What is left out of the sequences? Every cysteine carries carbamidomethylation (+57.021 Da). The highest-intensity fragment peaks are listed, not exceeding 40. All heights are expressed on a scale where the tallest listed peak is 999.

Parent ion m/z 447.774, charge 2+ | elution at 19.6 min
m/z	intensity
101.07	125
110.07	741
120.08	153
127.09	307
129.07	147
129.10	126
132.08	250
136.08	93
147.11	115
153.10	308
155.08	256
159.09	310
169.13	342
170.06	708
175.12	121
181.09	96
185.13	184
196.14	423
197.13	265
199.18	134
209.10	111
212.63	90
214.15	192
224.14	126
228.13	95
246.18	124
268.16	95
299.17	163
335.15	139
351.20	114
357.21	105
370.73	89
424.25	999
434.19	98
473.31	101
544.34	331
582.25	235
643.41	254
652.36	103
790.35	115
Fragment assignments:
y5 544.34
a2 127.09
b2 155.08
y6 643.41
int AVQ 299.17
y1-H2O 129.10
a3 224.14
imm Q 101.07
y2 246.18
y1 147.11
b4 351.20
y3-NH3 357.21
y4 473.31
int PVA 268.16
y7 2+ 370.73
Peptide: (+26)-AGPVAVQVK [0.85] / other [0.15]
Intensity explained: 27% | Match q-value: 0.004 | Measured neutral mass: 893.533 Da | Order not fixed by the main ion series: A1-G2, V6-Q7

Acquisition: organism=Homo sapiens. Conditions of this sample: strain: HEK293T; material: nuclear extract pull-down; extract: mononucleosome pull-down, in-gel digest; bait: H2AK119ub1 mononucleosome and unmodified H2A mononucleosome mixed. Protease used: trypsin. MS/MS on Q Exactive, fragmentation by HCD.